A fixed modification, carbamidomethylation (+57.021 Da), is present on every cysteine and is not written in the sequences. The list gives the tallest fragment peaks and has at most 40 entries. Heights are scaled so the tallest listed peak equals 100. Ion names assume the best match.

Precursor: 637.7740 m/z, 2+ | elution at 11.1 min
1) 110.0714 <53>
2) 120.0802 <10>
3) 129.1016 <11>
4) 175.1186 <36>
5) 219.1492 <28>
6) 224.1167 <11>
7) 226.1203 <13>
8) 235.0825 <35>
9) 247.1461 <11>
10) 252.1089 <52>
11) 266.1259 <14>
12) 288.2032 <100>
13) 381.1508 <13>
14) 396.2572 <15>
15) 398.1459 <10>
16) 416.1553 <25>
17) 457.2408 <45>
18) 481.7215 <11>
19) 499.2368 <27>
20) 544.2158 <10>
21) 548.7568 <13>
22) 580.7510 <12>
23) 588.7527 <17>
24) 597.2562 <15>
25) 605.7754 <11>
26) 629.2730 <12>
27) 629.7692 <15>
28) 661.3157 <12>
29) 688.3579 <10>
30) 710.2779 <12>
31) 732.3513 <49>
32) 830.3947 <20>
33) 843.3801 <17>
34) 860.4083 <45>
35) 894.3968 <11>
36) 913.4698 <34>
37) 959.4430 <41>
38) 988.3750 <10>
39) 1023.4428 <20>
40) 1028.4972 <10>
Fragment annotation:
175.1186 → y1 +R
288.2032 → y2 +L
894.3968 → y7
1023.4428 → y8 +E
580.7510 → y9++ +H
252.1089 → b2 +NH
381.1508 → b3 +E
830.3947 → y7-CH4SO
959.4430 → y8-CH4SO
548.7568 → y9-CH4SO++
235.0825 → b2-NH3
224.1167 → a2
605.7754 → p-CH4SO++
110.0714 → Imm-H
Top candidate: NHEEEM(ox)NSLR
Conf.: 0.99
Molecular formula: C49H79N17O21S
Precursor mass error: -1.8 ppm
Cleavages seen: 5 of 9
From protein: Keratin, type I cytoskeletal 14 (KRT14, F1MC11)
Residues: 296-305
Neutral mass: 1273.533 Da
Order not shown by the fragments: E4-S8

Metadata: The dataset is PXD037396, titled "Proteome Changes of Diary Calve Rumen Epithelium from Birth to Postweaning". Organism: Bos taurus. Sample details: strain: Holstein; material: rumen epithelium. Protein cleavage by trypsin. Data were collected with HCD fragmentation on Q Exactive HF.